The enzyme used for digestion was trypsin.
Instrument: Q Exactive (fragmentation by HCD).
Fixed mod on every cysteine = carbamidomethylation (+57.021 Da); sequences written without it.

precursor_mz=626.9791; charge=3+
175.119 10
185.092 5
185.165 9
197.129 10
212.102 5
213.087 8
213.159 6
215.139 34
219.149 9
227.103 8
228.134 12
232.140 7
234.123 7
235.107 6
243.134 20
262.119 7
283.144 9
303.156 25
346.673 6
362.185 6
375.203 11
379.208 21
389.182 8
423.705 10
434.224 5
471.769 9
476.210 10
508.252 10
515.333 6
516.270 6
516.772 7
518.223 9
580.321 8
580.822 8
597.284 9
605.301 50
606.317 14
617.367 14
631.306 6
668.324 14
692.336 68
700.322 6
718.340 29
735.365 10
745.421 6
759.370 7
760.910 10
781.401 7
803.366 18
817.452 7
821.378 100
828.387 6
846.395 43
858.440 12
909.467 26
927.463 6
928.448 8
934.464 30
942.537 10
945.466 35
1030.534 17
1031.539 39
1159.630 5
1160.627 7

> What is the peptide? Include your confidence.
SPYQEIQVIESPEFGR (very strong)

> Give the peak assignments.
175.119 y1 | 185.092 b2 | 185.165 internal VI-CO | 213.159 internal VI | 215.139 internal EI-CO | 227.103 internal PE | 228.134 internal QV | 232.140 y2 | 243.134 internal EI | 303.156 y5++ | 346.673 y6++ | 362.185 y3-NH3 | 379.208 y3 | 389.182 internal PYQ | 476.210 b4 | 508.252 y4 | 518.223 internal PYQE | 605.301 y5 | 631.306 internal PYQEI | 692.336 y6 | 718.340 b6 | 759.370 internal PYQEIQ | 803.366 y7-H2O | 821.378 y7 | 828.387 b7-H2O | 846.395 b7 | 927.463 b8-H2O | 928.448 b8-NH3 | 934.464 y8 | 945.466 b8

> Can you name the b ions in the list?
b2, b4, b6, b7 and b8.

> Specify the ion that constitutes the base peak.
m/z 821.378, ion y7, the last 7 residues (ESPEFGR), charge 1+.

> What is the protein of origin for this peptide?
Polyamine aminopropyltransferase 1 (speE1, O66473), residues 30 to 45.

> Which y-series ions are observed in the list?
y1, y2, y3, y4, y5, y6, y7 and y8.